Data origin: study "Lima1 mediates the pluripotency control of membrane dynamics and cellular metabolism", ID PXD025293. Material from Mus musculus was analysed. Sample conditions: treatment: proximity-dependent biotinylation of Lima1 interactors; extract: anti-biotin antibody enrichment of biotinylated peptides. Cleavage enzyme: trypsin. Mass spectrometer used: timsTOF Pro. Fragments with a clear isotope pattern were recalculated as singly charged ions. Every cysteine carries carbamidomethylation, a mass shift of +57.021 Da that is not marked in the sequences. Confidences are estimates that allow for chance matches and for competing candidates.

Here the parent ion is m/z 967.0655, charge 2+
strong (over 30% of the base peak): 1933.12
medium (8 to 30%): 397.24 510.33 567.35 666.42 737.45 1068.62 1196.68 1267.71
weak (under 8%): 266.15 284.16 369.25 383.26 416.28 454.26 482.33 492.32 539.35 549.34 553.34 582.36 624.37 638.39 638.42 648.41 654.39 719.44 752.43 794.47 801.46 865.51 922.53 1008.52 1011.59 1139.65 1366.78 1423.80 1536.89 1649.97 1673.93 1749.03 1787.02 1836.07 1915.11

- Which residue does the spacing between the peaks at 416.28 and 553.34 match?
  Observed difference: 137.06. Matching residue: histidine (H). Residue mass: 137.06.

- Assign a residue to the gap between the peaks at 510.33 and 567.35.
  A residue mass of 57.02, that of glycine (G), matches the observed gap of 57.02.

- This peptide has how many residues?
  20 residues.

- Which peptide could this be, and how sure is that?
  PSVIIGVAGAGPLFTHGVIK 99%

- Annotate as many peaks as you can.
  416.28 = y4, 553.34 = y5, 654.39 = y6, 801.46 = y7, 1011.59 = y9, 1068.62 = y10, 1139.65 = y11, 1196.68 = y12, 1267.71 = y13, 1366.78 = y14, 1423.80 = y15, 1536.89 = y16, 1649.97 = y17, 1749.03 = y18, 1836.07 = y19, 284.16 = b3, 397.24 = b4, 510.33 = b5, 567.35 = b6, 666.42 = b7, 737.45 = b8, 794.47 = b9, 865.51 = b10, 922.53 = b11, 1673.93 = b18, 1787.02 = b19, 266.15 = b3-H2O, 492.32 = b5-H2O, 549.34 = b6-H2O, 648.41 = b7-H2O, 719.44 = b8-H2O, 369.25 = a4, 482.33 = a5, 539.35 = a6, 638.42 = a7, 1933.12 = precursor, 383.26 = internal VIIG

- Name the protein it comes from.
  NAD-dependent malic enzyme, mitochondrial (Me2, Q99KE1), residues 386 to 405.

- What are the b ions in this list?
  b3, b4, b5, b6, b7, b8, b9, b10, b11, b18 and b19.